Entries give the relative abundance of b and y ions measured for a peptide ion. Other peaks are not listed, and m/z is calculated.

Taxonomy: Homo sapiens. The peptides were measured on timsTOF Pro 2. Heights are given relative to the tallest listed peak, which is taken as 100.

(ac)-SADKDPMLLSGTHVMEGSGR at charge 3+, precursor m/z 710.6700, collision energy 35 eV
peak_mz 376.1939, relInt 46, annotation y4
peak_mz 436.7058, relInt 60, annotation y8++
peak_mz 505.2365, relInt 67, annotation y5
peak_mz 559.2564, relInt 59, annotation y11++
peak_mz 615.7984, relInt 69, annotation y12++
peak_mz 636.2770, relInt 54, annotation y6
peak_mz 672.3405, relInt 63, annotation y13++
peak_mz 735.3454, relInt 11, annotation y7
peak_mz 737.8607, relInt 54, annotation y14++
peak_mz 786.3871, relInt 81, annotation y15++
peak_mz 843.9005, relInt 100, annotation y16++
peak_mz 872.4043, relInt 39, annotation y8
peak_mz 965.4615, relInt 51, annotation y18++
peak_mz 973.4520, relInt 9, annotation y9
peak_mz 1030.4735, relInt 18, annotation y10
peak_mz 1100.5293, relInt 10, annotation b10
peak_mz 1117.5055, relInt 27, annotation y11
peak_mz 1230.5896, relInt 60, annotation y12
peak_mz 1343.6736, relInt 31, annotation y13

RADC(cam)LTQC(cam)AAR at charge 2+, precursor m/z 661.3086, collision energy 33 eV
peak_mz 343.1725, relInt 22, annotation b3
peak_mz 503.2031, relInt 100, annotation b4
peak_mz 616.2872, relInt 22, annotation b5
peak_mz 717.3348, relInt 90, annotation b6
peak_mz 979.4448, relInt 22, annotation y8
peak_mz 1076.4612, relInt 57, annotation b9
peak_mz 1147.4983, relInt 98, annotation b10
peak_mz 1165.5089, relInt 45, annotation y10

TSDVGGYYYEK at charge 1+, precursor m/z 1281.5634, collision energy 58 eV
peak_mz 439.2187, relInt 96, annotation y3
peak_mz 517.2253, relInt 62, annotation b6
peak_mz 602.2820, relInt 68, annotation y4
peak_mz 680.2886, relInt 51, annotation b7
peak_mz 765.3454, relInt 85, annotation y5
peak_mz 822.3668, relInt 21, annotation y6
peak_mz 843.3519, relInt 96, annotation b8
peak_mz 879.3883, relInt 51, annotation y7
peak_mz 978.4567, relInt 100, annotation y8
peak_mz 1006.4153, relInt 68, annotation b9
peak_mz 1093.4836, relInt 66, annotation y9
peak_mz 1135.4579, relInt 70, annotation b10
peak_mz 1180.5157, relInt 43, annotation y10

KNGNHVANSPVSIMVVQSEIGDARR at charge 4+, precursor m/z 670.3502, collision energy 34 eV
peak_mz 402.2572, relInt 76, annotation y3
peak_mz 418.2121, relInt 10, annotation b8++
peak_mz 452.2358, relInt 64, annotation y8++
peak_mz 461.7281, relInt 72, annotation b9++
peak_mz 517.2841, relInt 31, annotation y4
peak_mz 551.2685, relInt 47, annotation b5
peak_mz 565.7993, relInt 70, annotation y10++
peak_mz 574.3056, relInt 32, annotation y5
peak_mz 615.3335, relInt 100, annotation y11++
peak_mz 680.8537, relInt 24, annotation y12++
peak_mz 687.3896, relInt 26, annotation y6
peak_mz 725.3670, relInt 11, annotation b14++
peak_mz 737.3958, relInt 56, annotation y13++
peak_mz 780.9117, relInt 91, annotation y14++
peak_mz 816.4323, relInt 46, annotation y7
peak_mz 830.4460, relInt 70, annotation y15++
peak_mz 835.4169, relInt 51, annotation b8
peak_mz 878.9724, relInt 33, annotation y16++
peak_mz 922.4883, relInt 48, annotation y17++
peak_mz 979.5098, relInt 23, annotation y18++
peak_mz 996.5020, relInt 48, annotation b19++
peak_mz 1015.0284, relInt 58, annotation y19++
peak_mz 1031.5228, relInt 41, annotation y9
peak_mz 1130.5913, relInt 25, annotation y10